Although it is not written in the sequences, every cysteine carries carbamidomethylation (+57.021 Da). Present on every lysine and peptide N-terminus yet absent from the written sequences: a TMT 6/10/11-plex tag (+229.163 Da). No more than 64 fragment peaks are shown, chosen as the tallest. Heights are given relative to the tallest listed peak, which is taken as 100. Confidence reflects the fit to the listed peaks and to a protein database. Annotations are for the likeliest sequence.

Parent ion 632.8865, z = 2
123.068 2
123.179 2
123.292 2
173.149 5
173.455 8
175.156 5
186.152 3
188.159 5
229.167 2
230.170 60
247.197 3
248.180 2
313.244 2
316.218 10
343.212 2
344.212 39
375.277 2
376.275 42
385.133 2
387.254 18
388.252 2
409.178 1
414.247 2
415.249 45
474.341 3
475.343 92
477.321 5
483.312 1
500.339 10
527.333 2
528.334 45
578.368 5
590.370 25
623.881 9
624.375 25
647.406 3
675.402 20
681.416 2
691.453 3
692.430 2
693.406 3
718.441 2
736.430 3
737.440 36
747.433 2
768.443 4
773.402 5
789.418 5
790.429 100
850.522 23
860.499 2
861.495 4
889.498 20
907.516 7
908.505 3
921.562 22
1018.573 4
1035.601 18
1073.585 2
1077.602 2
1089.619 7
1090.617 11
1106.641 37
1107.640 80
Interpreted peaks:
| m/z | ion |
|---|---|
| 376.275 | y(1) +K |
| 475.343 | y(2) +V |
| 590.370 | y(3) +D |
| 737.440 | y(4) +F |
| 850.522 | y(5) +L |
| 921.562 | y(6) +A |
| 344.212 | b(1) +N |
| 415.249 | b(2) +A |
| 528.334 | b(3) +L |
| 675.402 | b(4) +F |
| 790.429 | b(5) +D |
| 889.498 | b(6) +V |
| 773.402 | b(5)-NH3 |
| 316.218 | a(1) |
| 387.254 | a(2) |
| 500.339 | a(3) |
| 647.406 | a(4) |
| 623.881 | p-H2O(2+) |
| 624.375 | p-NH3(2+) |
| 230.170 | intact tag |
Peptide: NALFDVK, probability 99%
Chemical formula: C53[13C]8H99N11[15N]2O15; Calculated mass: 1263.7593 Da; Backbone bonds with an ion: 6 of 6; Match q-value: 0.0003; Order not shown by the fragments: none

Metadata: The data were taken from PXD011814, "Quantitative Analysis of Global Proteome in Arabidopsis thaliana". The sample was prepared from Arabidopsis thaliana. Quantitative proteomics of Arabidopsis thaliana seedlings comparing the gr1 mutant with wild type. Samples were TMT 6-plex labelled, pooled and fractionated by high pH reverse-phase HPLC, so each run is one fraction of the mixed sample. The sample: material: seedling. Proteins were subjected to digestion with trypsin. The spectra come from Q Exactive, and fragmentation was by HCD.